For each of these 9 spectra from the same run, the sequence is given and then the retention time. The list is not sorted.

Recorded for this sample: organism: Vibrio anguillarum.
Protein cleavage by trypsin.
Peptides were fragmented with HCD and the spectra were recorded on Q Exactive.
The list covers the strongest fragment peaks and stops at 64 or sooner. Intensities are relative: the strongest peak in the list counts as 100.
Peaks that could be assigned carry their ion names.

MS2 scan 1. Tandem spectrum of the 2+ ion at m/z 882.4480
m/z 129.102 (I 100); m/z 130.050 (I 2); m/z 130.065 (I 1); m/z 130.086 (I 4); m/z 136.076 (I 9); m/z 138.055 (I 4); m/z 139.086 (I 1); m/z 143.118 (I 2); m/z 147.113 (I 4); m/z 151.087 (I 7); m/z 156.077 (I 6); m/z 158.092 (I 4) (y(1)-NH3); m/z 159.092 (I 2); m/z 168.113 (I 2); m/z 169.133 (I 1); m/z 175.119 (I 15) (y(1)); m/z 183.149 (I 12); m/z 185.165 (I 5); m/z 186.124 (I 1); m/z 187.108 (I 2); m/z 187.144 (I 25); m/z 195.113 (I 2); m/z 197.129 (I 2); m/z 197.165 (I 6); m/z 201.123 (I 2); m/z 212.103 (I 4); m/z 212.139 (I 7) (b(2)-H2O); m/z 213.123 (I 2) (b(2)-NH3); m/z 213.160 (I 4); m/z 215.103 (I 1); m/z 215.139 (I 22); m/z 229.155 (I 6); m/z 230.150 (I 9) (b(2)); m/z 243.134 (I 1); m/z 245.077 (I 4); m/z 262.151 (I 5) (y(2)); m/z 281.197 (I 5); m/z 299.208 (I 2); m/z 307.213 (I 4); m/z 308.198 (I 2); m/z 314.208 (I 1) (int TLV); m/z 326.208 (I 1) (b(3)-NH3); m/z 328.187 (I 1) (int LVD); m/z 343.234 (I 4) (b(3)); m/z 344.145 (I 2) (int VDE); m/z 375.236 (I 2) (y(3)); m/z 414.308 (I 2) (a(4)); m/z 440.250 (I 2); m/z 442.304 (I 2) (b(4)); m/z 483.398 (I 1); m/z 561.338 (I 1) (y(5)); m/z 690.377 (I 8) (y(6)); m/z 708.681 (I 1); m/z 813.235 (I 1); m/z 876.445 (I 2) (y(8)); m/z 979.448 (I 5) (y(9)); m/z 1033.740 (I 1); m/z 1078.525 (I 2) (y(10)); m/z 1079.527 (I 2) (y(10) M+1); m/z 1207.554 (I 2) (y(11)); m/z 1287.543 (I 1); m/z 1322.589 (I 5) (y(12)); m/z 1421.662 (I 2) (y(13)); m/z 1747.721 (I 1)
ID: KTLVDEVCADESVLSR (firm)
Retention time: 32.1 min

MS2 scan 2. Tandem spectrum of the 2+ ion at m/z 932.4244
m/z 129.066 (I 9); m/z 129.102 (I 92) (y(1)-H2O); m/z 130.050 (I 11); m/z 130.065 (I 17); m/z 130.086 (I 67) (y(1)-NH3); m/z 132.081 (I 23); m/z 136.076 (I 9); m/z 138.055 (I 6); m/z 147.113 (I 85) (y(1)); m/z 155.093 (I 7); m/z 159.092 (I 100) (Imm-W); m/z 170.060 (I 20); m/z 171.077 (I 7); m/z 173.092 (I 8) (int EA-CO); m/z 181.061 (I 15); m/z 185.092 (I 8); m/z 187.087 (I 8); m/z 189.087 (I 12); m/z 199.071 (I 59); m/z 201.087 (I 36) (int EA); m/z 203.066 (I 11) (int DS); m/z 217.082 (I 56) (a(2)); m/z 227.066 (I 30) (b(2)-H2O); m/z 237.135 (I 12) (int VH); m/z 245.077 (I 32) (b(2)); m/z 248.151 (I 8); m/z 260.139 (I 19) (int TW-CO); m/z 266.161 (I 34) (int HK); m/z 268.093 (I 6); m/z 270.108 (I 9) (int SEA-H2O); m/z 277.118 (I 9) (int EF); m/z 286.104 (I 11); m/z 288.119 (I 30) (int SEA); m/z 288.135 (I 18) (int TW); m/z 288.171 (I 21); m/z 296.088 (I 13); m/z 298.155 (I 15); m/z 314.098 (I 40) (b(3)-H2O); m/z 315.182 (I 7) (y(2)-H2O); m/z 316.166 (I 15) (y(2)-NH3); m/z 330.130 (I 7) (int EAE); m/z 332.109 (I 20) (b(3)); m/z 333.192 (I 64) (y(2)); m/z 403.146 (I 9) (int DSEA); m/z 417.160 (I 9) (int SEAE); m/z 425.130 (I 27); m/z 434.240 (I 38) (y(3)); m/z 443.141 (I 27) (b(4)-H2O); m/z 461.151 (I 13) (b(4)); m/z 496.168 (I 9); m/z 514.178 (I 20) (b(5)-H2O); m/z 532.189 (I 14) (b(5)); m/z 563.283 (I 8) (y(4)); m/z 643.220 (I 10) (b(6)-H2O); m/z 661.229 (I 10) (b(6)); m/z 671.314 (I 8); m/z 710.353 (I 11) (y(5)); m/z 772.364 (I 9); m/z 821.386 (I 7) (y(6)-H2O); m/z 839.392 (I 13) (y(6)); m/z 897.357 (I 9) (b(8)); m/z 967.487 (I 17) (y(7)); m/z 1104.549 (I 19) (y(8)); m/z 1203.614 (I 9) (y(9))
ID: EDSEAEVHKEFETWK (firm)
Retention time: 18.4 min

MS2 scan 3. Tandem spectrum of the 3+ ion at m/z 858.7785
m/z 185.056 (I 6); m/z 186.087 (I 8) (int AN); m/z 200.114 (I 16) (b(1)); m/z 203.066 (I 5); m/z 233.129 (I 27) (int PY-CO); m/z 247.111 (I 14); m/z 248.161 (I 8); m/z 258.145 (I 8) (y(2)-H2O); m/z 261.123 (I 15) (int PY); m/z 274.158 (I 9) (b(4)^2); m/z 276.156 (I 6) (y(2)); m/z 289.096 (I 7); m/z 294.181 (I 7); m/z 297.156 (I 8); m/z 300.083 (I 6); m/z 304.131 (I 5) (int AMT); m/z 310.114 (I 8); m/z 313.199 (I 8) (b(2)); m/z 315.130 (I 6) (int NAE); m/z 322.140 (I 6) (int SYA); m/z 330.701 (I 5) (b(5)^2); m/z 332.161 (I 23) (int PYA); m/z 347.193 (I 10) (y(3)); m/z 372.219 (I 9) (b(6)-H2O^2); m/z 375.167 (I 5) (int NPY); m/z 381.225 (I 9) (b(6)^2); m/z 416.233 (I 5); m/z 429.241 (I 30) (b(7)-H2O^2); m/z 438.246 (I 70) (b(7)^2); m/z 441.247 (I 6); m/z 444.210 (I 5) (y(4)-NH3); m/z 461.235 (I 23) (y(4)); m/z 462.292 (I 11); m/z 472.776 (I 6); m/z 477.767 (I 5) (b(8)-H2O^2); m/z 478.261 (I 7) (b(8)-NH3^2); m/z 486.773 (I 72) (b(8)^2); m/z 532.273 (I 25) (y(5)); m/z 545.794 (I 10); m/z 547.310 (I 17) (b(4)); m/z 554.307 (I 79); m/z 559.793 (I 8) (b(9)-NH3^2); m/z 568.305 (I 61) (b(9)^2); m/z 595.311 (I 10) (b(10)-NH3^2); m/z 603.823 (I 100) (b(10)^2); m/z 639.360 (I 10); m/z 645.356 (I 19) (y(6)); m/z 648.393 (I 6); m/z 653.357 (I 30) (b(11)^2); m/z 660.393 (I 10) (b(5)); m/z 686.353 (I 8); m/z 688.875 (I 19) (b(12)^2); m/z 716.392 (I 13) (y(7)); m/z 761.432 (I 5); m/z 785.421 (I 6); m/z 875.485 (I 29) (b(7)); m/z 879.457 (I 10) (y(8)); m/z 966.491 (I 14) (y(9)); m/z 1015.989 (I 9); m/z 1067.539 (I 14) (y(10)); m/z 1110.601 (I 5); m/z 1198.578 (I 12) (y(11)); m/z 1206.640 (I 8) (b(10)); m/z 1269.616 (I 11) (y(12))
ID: (carb)-RLPHLTNPYAVAMTSYALANAEK (good)
Retention time: 41.5 min

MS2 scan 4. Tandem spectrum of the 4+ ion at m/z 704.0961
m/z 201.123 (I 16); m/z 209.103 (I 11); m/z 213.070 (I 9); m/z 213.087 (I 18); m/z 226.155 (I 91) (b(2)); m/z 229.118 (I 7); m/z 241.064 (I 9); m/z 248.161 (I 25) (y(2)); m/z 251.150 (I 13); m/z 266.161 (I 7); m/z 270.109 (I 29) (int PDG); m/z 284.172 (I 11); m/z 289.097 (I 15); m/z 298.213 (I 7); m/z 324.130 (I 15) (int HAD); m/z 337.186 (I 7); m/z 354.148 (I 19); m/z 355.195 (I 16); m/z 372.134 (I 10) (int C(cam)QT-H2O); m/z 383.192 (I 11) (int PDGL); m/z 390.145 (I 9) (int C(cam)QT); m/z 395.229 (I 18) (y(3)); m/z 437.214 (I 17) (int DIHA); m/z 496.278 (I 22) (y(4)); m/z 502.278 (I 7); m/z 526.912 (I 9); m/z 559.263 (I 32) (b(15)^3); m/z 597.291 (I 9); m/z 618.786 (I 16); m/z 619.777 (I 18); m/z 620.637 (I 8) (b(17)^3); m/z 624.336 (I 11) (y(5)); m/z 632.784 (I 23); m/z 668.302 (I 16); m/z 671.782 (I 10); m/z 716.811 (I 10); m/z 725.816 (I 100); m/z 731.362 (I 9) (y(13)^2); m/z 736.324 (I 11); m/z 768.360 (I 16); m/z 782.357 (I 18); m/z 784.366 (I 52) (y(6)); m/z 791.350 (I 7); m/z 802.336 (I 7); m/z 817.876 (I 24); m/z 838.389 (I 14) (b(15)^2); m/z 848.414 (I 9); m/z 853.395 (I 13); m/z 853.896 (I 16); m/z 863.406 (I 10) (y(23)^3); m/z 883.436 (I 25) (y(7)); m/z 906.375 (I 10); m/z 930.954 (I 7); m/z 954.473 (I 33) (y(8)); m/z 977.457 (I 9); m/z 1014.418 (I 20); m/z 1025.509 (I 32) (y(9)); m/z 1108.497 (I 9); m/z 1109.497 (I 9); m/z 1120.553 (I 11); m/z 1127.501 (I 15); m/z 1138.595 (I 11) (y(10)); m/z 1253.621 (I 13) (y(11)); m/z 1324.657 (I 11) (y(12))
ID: PKPDGLSEHYDIHADIAAVC(cam)QTFTK (firm)
Retention time: 30.0 min

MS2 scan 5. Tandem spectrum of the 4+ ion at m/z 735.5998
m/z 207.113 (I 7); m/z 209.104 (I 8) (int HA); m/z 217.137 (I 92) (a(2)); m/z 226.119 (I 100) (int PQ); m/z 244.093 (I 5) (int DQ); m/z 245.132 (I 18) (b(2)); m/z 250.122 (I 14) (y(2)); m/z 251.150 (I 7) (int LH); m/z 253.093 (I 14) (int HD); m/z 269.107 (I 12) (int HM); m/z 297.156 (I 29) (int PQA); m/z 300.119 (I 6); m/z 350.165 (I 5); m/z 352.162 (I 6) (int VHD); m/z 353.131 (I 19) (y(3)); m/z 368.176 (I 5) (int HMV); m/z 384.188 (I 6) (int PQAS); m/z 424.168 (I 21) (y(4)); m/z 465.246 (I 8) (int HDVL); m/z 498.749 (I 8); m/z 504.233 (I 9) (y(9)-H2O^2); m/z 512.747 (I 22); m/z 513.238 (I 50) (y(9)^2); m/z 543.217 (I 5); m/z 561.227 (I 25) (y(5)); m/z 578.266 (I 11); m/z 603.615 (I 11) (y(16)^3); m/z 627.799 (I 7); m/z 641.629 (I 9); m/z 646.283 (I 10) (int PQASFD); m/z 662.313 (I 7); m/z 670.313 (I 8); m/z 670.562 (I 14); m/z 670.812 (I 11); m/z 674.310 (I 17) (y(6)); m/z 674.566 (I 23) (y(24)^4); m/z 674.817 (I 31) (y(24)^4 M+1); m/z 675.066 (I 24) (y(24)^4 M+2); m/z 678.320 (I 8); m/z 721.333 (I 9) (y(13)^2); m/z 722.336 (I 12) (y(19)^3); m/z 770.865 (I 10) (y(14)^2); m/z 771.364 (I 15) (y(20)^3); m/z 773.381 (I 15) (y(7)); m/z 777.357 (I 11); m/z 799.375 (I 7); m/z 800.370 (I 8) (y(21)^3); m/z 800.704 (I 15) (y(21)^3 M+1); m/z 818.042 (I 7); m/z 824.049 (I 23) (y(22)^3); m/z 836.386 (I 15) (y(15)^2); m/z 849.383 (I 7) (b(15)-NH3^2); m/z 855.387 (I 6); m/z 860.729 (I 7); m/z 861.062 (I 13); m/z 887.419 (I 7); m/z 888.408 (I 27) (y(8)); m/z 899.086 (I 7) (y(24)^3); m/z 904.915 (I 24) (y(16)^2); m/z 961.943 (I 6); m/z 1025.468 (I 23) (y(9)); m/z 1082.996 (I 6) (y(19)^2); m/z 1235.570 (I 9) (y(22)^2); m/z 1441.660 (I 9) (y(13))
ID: IMPQASFDQLHMVSETVHDVLHACCK (firm)
Retention time: 48.0 min

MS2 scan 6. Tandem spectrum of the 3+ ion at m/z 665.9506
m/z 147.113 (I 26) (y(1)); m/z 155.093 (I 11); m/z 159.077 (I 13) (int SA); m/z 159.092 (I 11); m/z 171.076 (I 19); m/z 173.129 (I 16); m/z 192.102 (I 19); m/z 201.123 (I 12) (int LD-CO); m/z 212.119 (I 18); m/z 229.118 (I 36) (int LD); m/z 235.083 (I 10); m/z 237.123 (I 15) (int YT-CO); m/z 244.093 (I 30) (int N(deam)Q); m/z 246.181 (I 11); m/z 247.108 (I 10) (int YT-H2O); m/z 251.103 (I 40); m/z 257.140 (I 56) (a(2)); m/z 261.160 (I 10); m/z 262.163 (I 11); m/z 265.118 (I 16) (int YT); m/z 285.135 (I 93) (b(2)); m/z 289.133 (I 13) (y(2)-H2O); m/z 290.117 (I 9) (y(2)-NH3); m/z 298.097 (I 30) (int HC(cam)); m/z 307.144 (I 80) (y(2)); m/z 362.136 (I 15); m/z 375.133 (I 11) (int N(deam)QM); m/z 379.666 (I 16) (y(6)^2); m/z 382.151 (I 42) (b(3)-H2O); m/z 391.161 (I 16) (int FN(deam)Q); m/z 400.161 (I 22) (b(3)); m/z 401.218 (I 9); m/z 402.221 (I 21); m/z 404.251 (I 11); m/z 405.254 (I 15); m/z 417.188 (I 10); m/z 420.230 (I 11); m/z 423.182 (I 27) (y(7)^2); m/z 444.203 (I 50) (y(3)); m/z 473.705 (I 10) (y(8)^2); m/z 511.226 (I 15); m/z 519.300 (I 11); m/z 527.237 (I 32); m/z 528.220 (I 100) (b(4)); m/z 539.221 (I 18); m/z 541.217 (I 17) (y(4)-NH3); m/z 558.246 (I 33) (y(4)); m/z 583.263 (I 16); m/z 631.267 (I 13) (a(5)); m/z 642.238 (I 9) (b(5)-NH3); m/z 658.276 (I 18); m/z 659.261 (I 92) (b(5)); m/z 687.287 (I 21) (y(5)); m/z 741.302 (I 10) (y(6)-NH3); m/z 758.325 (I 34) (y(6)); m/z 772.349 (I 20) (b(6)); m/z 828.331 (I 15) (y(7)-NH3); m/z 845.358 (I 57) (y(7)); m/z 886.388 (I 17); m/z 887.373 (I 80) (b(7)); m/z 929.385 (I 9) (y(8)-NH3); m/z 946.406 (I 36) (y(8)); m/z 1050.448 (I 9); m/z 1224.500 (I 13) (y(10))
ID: HFN(deam)QMLDYTSAENHC(cam)K (good)
Retention time: 17.4 min

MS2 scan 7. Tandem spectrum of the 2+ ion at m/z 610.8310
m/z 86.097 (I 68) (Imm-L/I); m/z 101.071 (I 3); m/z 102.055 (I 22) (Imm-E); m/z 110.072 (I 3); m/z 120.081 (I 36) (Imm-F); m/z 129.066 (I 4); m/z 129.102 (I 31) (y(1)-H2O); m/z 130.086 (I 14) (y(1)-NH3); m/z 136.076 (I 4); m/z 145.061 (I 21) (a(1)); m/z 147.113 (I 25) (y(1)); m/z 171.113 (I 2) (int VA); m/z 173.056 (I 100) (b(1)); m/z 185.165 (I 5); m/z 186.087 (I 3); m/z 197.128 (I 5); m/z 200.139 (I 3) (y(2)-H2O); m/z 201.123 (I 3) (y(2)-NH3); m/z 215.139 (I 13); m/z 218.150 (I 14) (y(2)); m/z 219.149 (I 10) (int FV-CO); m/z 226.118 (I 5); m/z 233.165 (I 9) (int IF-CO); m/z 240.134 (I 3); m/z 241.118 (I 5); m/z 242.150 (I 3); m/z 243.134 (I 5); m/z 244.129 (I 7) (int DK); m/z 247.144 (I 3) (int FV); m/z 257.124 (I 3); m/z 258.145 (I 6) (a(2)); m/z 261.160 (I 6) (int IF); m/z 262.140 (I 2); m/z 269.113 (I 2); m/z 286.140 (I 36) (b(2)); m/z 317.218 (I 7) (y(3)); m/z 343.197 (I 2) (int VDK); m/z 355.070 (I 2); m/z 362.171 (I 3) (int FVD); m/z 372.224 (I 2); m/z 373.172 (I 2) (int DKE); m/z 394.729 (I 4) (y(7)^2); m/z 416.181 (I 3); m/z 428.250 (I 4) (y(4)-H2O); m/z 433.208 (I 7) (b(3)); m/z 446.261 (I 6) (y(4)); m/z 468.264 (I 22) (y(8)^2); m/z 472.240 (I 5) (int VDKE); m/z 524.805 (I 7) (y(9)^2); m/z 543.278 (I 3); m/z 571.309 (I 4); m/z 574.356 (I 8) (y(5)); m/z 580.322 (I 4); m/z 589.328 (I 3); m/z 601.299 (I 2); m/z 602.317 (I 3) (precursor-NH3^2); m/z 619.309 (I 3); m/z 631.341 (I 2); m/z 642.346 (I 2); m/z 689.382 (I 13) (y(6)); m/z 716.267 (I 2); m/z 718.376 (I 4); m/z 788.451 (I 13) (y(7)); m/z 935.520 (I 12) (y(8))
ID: (carb)-EIFVDKEVAK (good)
Retention time: 23.7 min

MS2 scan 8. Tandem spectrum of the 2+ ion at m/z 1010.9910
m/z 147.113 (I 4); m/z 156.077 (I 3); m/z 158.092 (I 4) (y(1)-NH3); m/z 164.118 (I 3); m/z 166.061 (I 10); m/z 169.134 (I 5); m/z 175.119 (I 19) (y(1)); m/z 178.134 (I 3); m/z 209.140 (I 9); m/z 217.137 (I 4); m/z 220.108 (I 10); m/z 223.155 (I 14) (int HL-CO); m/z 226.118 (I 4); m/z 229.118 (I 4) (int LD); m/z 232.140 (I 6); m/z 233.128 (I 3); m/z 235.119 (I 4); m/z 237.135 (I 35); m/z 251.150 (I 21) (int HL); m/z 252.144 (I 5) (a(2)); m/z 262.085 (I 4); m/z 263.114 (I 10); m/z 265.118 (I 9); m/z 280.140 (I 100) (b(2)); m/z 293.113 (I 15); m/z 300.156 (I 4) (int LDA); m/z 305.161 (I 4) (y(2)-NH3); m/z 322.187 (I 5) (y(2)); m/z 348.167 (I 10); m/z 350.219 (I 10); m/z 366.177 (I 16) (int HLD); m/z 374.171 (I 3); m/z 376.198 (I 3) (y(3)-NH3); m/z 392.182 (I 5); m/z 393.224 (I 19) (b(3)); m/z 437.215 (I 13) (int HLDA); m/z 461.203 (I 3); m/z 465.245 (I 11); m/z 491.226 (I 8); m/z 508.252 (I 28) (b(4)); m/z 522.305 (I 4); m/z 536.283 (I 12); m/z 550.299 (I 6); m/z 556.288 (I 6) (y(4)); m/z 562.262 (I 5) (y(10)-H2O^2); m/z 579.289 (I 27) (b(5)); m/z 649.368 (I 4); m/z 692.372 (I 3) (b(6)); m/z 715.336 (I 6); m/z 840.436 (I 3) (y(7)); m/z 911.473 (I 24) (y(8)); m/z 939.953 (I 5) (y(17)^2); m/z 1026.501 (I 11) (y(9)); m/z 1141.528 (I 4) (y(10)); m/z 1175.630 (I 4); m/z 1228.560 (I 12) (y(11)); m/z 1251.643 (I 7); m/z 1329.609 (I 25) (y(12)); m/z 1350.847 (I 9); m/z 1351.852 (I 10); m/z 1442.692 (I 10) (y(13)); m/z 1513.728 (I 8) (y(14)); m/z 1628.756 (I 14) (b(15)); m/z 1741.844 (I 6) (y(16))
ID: (carb)-VHLDAITSDDAGNIYAFR (good)
Retention time: 44.3 min

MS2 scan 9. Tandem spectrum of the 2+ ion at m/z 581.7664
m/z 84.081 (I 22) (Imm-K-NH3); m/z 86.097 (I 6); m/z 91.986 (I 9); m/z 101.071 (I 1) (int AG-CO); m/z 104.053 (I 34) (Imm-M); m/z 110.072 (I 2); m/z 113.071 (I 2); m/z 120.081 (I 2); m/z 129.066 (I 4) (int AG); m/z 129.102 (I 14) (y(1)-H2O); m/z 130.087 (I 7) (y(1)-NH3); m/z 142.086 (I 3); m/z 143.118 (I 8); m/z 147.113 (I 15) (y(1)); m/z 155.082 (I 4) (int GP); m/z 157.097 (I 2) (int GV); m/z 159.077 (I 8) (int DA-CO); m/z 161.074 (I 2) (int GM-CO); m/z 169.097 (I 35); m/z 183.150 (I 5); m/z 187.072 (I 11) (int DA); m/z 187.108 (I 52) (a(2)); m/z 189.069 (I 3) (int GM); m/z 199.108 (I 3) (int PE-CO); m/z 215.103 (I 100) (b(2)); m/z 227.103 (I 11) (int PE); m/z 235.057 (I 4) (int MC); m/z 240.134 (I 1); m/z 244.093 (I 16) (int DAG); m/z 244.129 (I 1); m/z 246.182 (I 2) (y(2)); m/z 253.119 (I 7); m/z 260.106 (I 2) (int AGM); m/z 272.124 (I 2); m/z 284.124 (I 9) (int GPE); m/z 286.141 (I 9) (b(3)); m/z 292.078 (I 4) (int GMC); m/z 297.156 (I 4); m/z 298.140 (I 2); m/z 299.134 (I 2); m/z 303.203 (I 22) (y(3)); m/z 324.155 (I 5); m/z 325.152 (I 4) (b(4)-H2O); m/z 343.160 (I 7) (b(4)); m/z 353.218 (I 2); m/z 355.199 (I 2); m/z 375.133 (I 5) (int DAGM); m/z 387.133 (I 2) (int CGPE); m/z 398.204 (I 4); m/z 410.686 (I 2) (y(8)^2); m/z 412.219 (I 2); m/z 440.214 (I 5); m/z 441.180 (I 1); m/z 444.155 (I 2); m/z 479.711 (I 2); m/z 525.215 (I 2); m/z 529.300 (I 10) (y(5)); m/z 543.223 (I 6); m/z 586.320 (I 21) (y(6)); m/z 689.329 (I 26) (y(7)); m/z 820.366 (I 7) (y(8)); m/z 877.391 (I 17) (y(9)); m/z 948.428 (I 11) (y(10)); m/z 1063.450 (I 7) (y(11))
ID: VDAGMCGPEGVK (firm)
Retention time: 16.3 min